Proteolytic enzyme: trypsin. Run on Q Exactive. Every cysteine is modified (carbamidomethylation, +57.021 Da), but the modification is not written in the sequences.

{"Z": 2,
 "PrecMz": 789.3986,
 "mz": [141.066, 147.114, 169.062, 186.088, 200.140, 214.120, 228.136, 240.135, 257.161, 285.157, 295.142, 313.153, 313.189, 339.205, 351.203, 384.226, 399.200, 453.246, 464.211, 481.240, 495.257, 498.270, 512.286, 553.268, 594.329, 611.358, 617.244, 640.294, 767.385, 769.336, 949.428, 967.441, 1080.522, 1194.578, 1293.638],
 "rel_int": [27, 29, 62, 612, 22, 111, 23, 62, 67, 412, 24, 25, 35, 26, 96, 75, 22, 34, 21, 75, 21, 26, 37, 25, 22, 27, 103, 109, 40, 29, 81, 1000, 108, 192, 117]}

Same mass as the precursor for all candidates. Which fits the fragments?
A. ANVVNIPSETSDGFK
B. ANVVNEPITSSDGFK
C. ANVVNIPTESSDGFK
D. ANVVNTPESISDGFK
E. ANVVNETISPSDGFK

Answer: C, ANVVNIPTESSDGFK.

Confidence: high
Ions assigned: 147.114 is y1, 351.203 is y3, 553.268 is y5, 640.294 is y6, 769.336 is y7, 967.441 is y9, 1080.522 is y10, 1194.578 is y11, 1293.638 is y12, 186.088 is b2, 285.157 is b3, 384.226 is b4, 498.270 is b5, 611.358 is b6, 949.428 is y9-H2O, 169.062 is b2-NH3, 481.240 is b5-NH3, 594.329 is b6-NH3, 257.161 is a3, 200.140 is int. NI-CO, 214.120 is int. NV, 228.136 is int. NI, 313.189 is int. NVV, 617.244 is int. PTESSD